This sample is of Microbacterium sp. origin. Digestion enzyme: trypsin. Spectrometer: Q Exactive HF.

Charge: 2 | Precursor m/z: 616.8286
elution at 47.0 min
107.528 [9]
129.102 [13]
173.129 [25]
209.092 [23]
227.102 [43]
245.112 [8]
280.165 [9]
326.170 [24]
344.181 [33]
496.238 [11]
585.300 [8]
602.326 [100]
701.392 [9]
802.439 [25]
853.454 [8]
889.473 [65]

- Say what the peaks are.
  y5 (602.326), y6 (701.392), y7 (802.439), y8 (889.473), b2 (245.112), b3 (344.181), y5-NH3 (585.300), b2-H2O (227.102), b3-H2O (326.170)

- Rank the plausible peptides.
  #1 [+42.0106]-TTVSTVPTTQR: firm, 99%

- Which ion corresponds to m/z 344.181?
  m/z 344.181 is labelled b3, which refers to the first 3 residues (TTV), charge 1+.